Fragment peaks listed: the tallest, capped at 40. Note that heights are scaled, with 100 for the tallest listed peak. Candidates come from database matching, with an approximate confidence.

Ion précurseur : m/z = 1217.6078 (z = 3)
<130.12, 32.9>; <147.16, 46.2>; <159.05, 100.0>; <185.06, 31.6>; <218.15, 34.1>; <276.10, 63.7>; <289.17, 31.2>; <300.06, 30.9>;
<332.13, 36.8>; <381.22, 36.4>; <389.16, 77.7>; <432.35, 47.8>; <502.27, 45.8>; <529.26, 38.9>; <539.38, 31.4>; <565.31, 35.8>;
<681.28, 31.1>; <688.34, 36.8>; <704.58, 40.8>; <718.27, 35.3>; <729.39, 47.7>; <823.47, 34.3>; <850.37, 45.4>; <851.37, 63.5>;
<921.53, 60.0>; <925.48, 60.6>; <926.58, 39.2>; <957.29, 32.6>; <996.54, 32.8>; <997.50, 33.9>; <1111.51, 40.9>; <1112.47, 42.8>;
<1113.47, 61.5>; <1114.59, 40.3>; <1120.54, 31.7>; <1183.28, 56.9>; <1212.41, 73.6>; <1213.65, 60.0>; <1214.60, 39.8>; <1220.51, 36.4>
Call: M[+15.9949]QLLWYPATTWDTSLPSFAENADAPVLAIDAVK (0.90)
Error: +0.0 ppm
Cleavages seen: 13 of 32
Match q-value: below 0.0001
Interpreted peaks: 147.16 = y1, 432.35 = y4, 729.39 = y7, 925.48 = y9, 996.54 = y10, 1111.51 = y11, 276.10 = b2, 389.16 = b3, 502.27 = b4, 688.34 = b5, 851.37 = b6, 1120.54 = b9, 1113.47 = b19++, 159.05 = immonium W, 926.58 = y9 isotope

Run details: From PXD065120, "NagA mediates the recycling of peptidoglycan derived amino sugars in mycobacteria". The sample comes from Mycolicibacterium smegmatis. Enzyme used for proteolysis: trypsin. The instrument used was Orbitrap Fusion. Fragment m/z values are accurate only to about 0.5.